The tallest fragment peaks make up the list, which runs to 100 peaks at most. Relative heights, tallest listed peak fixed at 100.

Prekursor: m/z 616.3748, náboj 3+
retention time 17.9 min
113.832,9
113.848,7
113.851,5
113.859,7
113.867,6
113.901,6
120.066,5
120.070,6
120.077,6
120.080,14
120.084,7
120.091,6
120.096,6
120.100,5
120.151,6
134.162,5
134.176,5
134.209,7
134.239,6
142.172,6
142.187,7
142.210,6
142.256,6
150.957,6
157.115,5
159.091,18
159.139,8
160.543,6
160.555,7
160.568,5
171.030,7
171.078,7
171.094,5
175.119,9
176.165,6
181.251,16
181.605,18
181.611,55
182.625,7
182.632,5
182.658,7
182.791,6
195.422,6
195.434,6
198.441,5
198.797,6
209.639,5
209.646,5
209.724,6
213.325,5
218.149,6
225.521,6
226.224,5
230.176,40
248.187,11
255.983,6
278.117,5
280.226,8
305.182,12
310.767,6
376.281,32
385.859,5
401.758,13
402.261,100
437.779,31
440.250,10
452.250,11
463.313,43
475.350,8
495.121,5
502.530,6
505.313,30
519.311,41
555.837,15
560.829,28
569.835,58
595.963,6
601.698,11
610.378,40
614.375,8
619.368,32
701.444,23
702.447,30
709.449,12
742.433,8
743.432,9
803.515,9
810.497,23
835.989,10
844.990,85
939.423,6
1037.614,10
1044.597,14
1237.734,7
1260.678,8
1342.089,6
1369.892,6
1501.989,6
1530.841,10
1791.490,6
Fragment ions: 120.08 immonium F; 376.28 y1; 402.26 b3 2+; 437.78 b4 2+; 463.31 y2; 519.31 b5 2+; 560.83 b6-H2O 2+; 569.84 b6 2+; 610.38 y3; 619.37 b7 2+; 709.45 y4; 803.52 b3; 810.50 y5; 1037.61 b5; 1044.60 y7; 1237.73 b7; 1260.68 y9
Best hit: [+229.1629]-K[+229.1629]TDAYTVFSK[+229.1629]
Chance of being right: 0.99
Elemental formula: C77[13C]12H142N15[15N]3O23
Calculated monoisotopic mass: 1846.0809 Da
Matched intensity: 38%
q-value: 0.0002
Protein: Toxin YhaV (yhaV, P64595)
Order not fixed by the main ion series: T2-D3

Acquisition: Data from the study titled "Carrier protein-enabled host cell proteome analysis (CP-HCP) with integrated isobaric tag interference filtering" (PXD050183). The biological material was derived from Escherichia coli. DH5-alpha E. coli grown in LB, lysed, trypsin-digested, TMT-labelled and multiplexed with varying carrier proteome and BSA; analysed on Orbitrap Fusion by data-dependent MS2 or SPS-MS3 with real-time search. Recorded for this sample: strain: DH5-alpha; material: cell lysate digest; medium: LB broth. Proteolysis: trypsin. Setup: Orbitrap Fusion, HCD.